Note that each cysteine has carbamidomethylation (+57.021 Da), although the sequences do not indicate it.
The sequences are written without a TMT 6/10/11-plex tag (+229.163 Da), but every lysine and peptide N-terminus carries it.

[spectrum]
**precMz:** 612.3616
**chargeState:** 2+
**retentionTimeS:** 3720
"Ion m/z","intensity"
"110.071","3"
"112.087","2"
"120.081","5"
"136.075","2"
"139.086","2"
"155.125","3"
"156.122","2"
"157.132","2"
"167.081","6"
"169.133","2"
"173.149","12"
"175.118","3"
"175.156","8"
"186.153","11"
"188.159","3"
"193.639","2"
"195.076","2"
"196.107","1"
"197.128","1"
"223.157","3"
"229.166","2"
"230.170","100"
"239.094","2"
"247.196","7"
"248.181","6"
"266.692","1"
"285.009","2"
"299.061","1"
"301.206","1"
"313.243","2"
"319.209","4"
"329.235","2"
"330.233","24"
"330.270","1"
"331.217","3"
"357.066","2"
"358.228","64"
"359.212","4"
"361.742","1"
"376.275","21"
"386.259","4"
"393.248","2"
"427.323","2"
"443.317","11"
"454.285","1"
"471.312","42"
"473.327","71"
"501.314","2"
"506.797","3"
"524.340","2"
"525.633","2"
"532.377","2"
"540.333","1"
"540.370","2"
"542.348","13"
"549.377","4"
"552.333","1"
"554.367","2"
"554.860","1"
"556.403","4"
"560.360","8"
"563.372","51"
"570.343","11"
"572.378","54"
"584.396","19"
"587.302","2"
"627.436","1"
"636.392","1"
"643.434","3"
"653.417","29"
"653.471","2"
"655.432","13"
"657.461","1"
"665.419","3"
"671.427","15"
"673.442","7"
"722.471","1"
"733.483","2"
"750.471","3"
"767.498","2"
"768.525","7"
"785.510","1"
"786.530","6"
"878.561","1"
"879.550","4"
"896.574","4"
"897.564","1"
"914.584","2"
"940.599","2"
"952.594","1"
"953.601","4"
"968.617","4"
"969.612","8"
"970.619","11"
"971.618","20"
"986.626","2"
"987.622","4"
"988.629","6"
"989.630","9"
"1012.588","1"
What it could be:
1) AGLIPS[Phospho]K 65%
2) AGLIS[Phospho]PK 30%
Two adjacent residues could be the other way round.
Precursor neutral mass: 1222.709 Da
Ion assignments, taking the likeliest candidate:
* 230.170 = intact tag
* 358.228 = b2
* 563.372 = prec-H3PO4++
* 471.312 = b3
* 330.233 = a2
* 376.275 = y1
* 584.396 = b4
* 655.432 = y4-H3PO4
* 542.348 = y3-H3PO4
* 443.317 = a3
* 556.403 = a4
* 750.471 = b6-H3PO4
* 301.206 = b1

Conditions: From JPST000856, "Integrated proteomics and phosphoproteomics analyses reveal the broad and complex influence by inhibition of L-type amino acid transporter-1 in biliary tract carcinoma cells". Organism: Homo sapiens. Recorded for this sample: strain: HuCCT1; material: biliary tract cancer cells; extract: IMAC phosphopeptide enrichment. The protease here was trypsin. Mass spectrometer used: Q Exactive.